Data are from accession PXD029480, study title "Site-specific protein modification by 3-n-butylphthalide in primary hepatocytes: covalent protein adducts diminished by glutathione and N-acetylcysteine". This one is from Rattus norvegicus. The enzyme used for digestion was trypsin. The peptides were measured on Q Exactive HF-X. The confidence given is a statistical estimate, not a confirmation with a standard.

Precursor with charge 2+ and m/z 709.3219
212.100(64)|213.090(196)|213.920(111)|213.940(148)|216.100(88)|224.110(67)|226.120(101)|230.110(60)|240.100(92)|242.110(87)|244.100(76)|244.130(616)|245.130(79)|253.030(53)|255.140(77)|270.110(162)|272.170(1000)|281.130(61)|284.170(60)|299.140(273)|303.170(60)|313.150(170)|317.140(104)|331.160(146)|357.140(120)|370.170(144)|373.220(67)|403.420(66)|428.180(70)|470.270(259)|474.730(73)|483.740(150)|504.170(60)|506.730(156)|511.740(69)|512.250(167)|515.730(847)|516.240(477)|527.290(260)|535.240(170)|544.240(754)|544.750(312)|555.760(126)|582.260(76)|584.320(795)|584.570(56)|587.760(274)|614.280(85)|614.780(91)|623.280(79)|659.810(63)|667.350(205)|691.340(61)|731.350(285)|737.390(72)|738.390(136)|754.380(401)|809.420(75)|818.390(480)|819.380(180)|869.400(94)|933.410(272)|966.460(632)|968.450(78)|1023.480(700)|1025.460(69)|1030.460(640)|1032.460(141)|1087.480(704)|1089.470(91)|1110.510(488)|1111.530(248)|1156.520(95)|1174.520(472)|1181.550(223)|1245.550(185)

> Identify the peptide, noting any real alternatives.
TAASGPDSM[Oxidation]GGPTPR
Probability correct: 99%

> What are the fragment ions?
b3-H2O (226.12); b3 (244.13); internal GPD (270.11); y2 (272.17); b4-H2O (313.15); b4 (331.16); internal SGPD (357.14); b5-H2O (370.17); y3 (373.22); y4 (470.27); y10-H2O++ (506.73); y10++ (515.73); y5 (527.29); y11-H2O++ (535.24); y11++ (544.24); y12-CH4SO++ (555.76); b7-H2O (582.26); y6 (584.32); y12++ (587.76); y13-H2O++ (614.28); y13-H2O++ iso1 (614.78); y13++ (623.28); y7-CH4SO (667.35); y7 (731.35); y8-CH4SO (754.38); y8 (818.39); y9 (933.41); y10-CH4SO (966.46); y11-CH4SO (1023.48); y10 (1030.46); y11 (1087.48); y12-CH4SO (1110.51); y12-H2O (1156.52); y12 (1174.52); y13-CH4SO (1181.55); y13 (1245.55)

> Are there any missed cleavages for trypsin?
No, none.

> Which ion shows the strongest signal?
m/z 272.170, ion y2, the last 2 residues (PR), charge 1+.

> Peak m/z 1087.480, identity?
You are looking at y11 at m/z 1087.480, which corresponds to the last 11 residues (GPDSMGGPTPR), charge 1+.